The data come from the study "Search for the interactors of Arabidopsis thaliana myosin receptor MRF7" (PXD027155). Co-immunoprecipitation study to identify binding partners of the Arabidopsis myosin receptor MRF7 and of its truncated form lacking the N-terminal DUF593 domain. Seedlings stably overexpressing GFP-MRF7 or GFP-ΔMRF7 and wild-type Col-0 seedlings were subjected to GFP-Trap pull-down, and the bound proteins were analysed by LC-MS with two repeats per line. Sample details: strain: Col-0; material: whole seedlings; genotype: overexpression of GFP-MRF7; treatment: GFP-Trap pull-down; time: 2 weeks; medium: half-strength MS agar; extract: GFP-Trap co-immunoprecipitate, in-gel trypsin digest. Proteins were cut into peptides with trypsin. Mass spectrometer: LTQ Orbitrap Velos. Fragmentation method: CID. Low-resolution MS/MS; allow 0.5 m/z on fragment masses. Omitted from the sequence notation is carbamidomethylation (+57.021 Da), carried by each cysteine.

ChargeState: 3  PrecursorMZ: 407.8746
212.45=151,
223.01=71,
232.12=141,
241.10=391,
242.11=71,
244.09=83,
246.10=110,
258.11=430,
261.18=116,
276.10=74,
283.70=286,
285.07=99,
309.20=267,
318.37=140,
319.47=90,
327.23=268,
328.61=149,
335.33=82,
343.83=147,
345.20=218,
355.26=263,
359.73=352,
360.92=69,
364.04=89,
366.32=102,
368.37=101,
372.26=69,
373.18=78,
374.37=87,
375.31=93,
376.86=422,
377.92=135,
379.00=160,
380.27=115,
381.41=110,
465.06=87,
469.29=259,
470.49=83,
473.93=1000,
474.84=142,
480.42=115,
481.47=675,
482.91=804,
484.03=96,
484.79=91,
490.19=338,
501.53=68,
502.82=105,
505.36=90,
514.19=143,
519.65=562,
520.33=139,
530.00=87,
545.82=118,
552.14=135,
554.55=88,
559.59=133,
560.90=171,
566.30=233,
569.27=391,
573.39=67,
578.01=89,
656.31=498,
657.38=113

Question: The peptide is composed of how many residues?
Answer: Its length is 10 residues.

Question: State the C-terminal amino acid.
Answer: Lysine, i.e. K.

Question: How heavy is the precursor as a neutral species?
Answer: A neutral mass of 1220.602 Da follows from (m/z − 1.00728) × 3.

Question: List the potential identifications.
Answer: TRPPNSYCVK [99%]

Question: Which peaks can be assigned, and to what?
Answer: {"y2": 246.10, "y4": 569.27, "y5": 656.31, "y5(2+)": 328.61, "y8(2+)": 482.91, "y9(2+)": 560.90, "b2": 258.11, "b3": 355.26, "b5": 566.30, "b5(2+)": 283.70, "b2-NH3": 241.10, "a3 or b6(2+)": 327.23, "y5 13C": 657.38}

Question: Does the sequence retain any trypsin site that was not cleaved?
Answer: No, none.

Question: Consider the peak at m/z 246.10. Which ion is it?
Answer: The m/z 246.10 peak is y2, meaning the last 2 residues (VK), charge 1+.

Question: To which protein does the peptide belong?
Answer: MATH domain-containing protein (At1g58270, A0A654EPE4), residues 91 to 100; it is shared, with other genes numbering 1.